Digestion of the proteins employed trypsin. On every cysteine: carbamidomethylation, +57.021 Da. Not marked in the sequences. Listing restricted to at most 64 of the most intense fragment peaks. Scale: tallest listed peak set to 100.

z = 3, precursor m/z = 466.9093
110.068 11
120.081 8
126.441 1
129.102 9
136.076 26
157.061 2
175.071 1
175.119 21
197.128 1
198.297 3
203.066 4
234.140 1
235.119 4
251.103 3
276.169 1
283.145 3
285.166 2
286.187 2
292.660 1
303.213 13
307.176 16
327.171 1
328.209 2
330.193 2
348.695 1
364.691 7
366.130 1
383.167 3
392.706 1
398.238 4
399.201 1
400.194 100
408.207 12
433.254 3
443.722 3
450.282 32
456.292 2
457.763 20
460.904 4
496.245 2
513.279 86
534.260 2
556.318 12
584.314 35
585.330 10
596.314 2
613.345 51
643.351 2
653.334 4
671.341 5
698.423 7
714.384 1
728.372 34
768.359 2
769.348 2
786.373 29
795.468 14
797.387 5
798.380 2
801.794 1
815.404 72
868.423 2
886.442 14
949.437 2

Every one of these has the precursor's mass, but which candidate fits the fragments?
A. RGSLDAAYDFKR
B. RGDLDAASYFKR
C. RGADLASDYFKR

Final answer: C, RGADLASDYFKR.

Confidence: 0.99
What each peak is: immonium F at 120.081; immonium Y at 136.076; internal-SD-CO at 175.071; y1 at 175.119; internal-SD at 203.066; internal-FK at 276.169; b3 at 285.166; y2-NH3 at 286.187; b6++ at 292.660; y2 at 303.213; y4++ at 307.176; b7-H2O++ at 327.171; y5++ at 364.691; internal-SDY at 366.130; b4-NH3 at 383.167; y6-H2O++ at 399.201; b4 at 400.194; y6++ at 408.207; y3-NH3 at 433.254; y7++ at 443.722; y3 at 450.282; precursor-H2O+++ at 460.904; b5 at 513.279; a6 at 556.318; b6 at 584.314; y4-NH3 at 596.314; y4 at 613.345; a7 at 643.351; b7-H2O at 653.334; b7 at 671.341; y5 at 728.372; b8-H2O at 768.359; b8-NH3 at 769.348; b8 at 786.373; y6-H2O at 797.387; y6-NH3 at 798.380; y6 at 815.404; y7-H2O at 868.423; y7 at 886.442; b9 at 949.437